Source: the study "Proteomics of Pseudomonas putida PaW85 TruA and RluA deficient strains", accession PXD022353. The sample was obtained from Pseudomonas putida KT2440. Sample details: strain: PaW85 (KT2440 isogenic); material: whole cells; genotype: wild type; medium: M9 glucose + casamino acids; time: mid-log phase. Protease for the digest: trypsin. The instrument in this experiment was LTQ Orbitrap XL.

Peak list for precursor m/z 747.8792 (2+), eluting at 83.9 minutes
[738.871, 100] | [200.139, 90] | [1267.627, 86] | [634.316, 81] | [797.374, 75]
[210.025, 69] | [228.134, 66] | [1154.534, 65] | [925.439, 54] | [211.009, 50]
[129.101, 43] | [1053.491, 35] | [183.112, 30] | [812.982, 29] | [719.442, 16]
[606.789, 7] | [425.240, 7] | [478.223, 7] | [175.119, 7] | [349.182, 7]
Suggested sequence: QVLTQQYGVESSR
Reliability: confident
Chemical formula: C63H103N19O23; Monoisotopic mass: 1493.7474 Da; Precursor error: -2.4 ppm; Matched intensity: 74%; Protein: Outer membrane porin F (oprF, Q88L46); Residues: 296-308; Protein's organism: Pseudomonas putida; Measured neutral mass: 1493.744 Da; Order not fixed by the main ion series: Q1-V2, G8-V9
Fragment ions: y1 = 175.119, a2 = 200.139, b2 = 228.134, y3 = 349.182, b4-17 = 425.240, y4 = 478.223, y6 = 634.316, parent-18^2 = 738.871, y7 = 797.374, y8 = 925.439, y9 = 1053.491, y10 = 1154.534, y11 = 1267.627